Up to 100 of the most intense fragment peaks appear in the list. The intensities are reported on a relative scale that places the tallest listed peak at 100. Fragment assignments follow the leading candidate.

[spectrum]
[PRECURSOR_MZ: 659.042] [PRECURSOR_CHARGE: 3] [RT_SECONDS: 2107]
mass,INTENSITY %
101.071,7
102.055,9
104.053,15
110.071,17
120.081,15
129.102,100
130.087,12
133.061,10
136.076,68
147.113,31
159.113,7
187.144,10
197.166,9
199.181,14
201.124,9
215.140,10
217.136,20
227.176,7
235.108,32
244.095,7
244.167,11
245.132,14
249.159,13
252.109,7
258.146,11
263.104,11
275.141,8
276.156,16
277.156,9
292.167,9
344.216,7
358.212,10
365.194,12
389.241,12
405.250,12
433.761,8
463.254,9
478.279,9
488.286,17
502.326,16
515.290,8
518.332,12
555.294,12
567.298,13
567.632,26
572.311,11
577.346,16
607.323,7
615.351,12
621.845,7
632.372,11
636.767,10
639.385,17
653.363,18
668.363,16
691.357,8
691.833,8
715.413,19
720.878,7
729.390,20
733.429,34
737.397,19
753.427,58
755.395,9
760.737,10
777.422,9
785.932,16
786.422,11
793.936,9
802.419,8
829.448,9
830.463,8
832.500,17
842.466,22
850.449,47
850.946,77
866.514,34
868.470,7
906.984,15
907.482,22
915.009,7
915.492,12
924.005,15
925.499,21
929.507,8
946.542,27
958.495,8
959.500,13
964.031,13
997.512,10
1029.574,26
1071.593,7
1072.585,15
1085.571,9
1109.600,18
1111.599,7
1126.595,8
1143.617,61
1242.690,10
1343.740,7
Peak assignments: 102.055 imm E; 110.071 imm H; 129.102 y1-18; 130.087 y1-17; 136.076 imm Y; 147.113 y1; 199.181 internal LL-28; 201.124 internal TV; 227.176 internal LL; 249.159 internal YL-28; 252.109 internal NH; 258.146 y2-18; 275.141 b2-17; 276.156 y2; 277.156 internal YL; 292.167 b2; 358.212 b6-18^2; 365.194 internal INH; 389.241 y3; 405.250 b3; 433.761 y7^2; 478.279 internal INHL; 502.326 y4; 515.290 y8^2; 518.332 b4; 555.294 b9^2; 572.311 y9^2; 615.351 b5-17; 621.845 y10^2; 632.372 b5; 639.385 y5; 653.363 precursor-17^3; 715.413 b6-18; 720.878 y12-17^2; 729.390 y12^2; 733.429 b6; 737.397 b12^2; 753.427 y6; 777.422 y13-17^2; 785.932 y13^2; 793.936 b13^2; 832.500 b7; 842.466 y14^2; 866.514 y7; 915.009 b15^2; 915.492 y15-17^2; 924.005 y15^2; 929.507 b8-17; 946.542 b8; 1029.574 y8; 1109.600 b9; 1126.595 y9-17; 1143.617 y9; 1242.690 y10; 1343.740 y11
ID: KYLLNTVNYINHLIEK (confident)
Molecular formula: C92H147N23O25
Theoretical neutral mass: 1974.0938 Da
Matched intensity: 61%
Bonds covered: 15 of 15
From protein: Transcriptional regulator, TetR family (Celly_2651, F0R9X3)
Protein positions: 179-194
Protein's organism: Cellulophaga lytica

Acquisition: The study's record names Cellulophaga lytica and Pseudosulfitobacter pseudonitzschiae. The peptides come from proteins digested with trypsin. The fragmentation method was HCD, and the measurements were made on Orbitrap Exploris 480.